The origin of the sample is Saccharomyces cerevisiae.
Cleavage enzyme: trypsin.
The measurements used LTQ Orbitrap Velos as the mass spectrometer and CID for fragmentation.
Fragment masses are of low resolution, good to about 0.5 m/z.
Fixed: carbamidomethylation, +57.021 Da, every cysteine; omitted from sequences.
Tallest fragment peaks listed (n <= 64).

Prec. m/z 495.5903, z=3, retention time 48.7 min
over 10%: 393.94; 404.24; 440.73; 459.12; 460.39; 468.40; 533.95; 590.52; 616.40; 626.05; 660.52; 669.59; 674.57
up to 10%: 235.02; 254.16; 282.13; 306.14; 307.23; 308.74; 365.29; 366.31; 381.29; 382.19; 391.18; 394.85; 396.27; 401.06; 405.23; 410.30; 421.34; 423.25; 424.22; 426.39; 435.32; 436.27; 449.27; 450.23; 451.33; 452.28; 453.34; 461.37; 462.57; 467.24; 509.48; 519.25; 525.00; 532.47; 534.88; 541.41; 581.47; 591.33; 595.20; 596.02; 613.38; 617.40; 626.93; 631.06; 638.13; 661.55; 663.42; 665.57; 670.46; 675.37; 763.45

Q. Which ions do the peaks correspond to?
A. 404.24 [y4]; 519.25 [y5]; 616.40 [y6]; 308.74 [y6(2+)]; 763.45 [y7]; 382.19 [y7(2+)]; 460.39 [y8(2+)]; 533.95 [y9(2+)]; 590.52 [y10(2+)]; 393.94 [y10(3+)]; 626.05 [y11(2+)]; 669.59 [y12(2+)]; 235.02 [b2]; 306.14 [b3]; 660.52 [y12-H2O(2+)]; 405.23 [y4 M+1]; 617.40 [y6 M+1]

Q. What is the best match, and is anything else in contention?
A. M[+15.9949]SAIFRFPDGSIK
Confidence: secure
Not ruled out: none

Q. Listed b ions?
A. b2 and b3.